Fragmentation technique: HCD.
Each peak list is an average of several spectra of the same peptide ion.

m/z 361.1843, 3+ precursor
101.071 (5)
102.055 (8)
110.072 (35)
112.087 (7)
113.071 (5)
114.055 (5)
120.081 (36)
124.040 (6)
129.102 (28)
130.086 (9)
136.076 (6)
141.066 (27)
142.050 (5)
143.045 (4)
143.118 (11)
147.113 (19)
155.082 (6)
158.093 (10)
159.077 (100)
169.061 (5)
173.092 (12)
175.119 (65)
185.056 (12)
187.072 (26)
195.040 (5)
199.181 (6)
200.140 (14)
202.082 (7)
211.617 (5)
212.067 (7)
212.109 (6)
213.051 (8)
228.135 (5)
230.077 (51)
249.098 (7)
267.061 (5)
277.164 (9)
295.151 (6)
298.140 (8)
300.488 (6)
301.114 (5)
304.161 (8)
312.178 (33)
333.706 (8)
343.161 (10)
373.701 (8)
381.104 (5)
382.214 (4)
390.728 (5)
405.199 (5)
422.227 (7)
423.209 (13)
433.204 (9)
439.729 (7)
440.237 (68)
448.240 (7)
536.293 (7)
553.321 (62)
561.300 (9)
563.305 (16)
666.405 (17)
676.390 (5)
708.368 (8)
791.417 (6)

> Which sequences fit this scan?
DADNLLQHR - 0.99

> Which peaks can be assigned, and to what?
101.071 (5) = Q immonium
102.055 (8) = none
110.072 (35) = H immonium
112.087 (7) = R-17 immonium
113.071 (5) = none
114.055 (5) = none
120.081 (36) = none
124.040 (6) = none
129.102 (28) = none
130.086 (9) = none
136.076 (6) = none
141.066 (27) = none
142.050 (5) = none
143.045 (4) = none
143.118 (11) = none
147.113 (19) = none
155.082 (6) = none
158.093 (10) = y1-17
159.077 (100) = a2
169.061 (5) = b2-18
173.092 (12) = none
175.119 (65) = y1
185.056 (12) = none
187.072 (26) = b2
195.040 (5) = none
199.181 (6) = none
200.140 (14) = int(NL-28)
202.082 (7) = int(DN-28)
211.617 (5) = none
212.067 (7) = none
212.109 (6) = y3-17^2
213.051 (8) = none
228.135 (5) = int(NL)
230.077 (51) = int(DN)
249.098 (7) = none
267.061 (5) = none
277.164 (9) = y4^2
295.151 (6) = y2-17
298.140 (8) = none
300.488 (6) = none
301.114 (5) = int(ADN)
304.161 (8) = none
312.178 (33) = y2
333.706 (8) = y5^2
343.161 (10) = int(DNL)
373.701 (8) = none
381.104 (5) = none
382.214 (4) = y6-17^2
390.728 (5) = y6^2
405.199 (5) = none
422.227 (7) = y3-18
423.209 (13) = y3-17
433.204 (9) = none
439.729 (7) = y7-17^2
440.237 (68) = y3
448.240 (7) = y7^2
536.293 (7) = y4-17
553.321 (62) = y4
561.300 (9) = none
563.305 (16) = none
666.405 (17) = y5
676.390 (5) = none
708.368 (8) = none
791.417 (6) = none

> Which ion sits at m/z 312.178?
m/z 312.178 represents y2, namely the last 2 residues (HR), charge 1+.

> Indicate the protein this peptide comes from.
Fructose-bisphosphate aldolase class 1 (fbaB, P0A991), residues 11 to 19.

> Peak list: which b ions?
b2.

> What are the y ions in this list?
y1, y2, y3, y4, y5, y6 and y7.